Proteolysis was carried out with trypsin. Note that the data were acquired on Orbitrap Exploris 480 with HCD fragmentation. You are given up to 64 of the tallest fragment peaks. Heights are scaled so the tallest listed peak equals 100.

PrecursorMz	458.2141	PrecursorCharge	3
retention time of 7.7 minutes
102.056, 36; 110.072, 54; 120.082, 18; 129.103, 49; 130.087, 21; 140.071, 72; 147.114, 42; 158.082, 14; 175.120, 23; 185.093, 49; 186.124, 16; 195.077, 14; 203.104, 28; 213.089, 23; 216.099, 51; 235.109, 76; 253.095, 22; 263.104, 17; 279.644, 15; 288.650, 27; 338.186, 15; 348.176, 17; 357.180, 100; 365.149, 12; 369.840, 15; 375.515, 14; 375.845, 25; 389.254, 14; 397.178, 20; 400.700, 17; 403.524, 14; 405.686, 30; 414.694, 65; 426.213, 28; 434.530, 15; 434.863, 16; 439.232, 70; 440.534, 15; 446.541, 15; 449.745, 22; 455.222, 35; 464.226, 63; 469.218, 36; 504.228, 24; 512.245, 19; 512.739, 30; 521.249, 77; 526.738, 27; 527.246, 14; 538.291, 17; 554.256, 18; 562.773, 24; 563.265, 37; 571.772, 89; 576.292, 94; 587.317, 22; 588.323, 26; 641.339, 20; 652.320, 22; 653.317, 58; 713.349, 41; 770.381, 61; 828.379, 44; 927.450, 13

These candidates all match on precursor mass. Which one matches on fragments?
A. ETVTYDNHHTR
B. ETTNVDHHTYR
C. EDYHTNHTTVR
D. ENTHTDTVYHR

Best fit: B

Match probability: 99%
Fragment matches: 175.120 y1, 338.186 y2, 439.232 y3, 576.292 y4, 288.650 y4++, 713.349 y5, 357.180 y5++, 828.379 y6, 414.694 y6++, 927.450 y7, 464.226 y7++, 521.249 y8++, 571.772 y9++, 279.644 y4-H2O++, 348.176 y5-H2O++, 405.686 y6-H2O++, 455.222 y7-H2O++, 512.245 y8-H2O++, 512.739 y8-NH3++, 562.773 y9-H2O++, 563.265 y9-NH3++, 213.089 b2-H2O, 527.246 b5-H2O, 102.056 a1, 203.104 a2, 216.099 internal TN, 253.095 internal DH, 110.072 imm(H)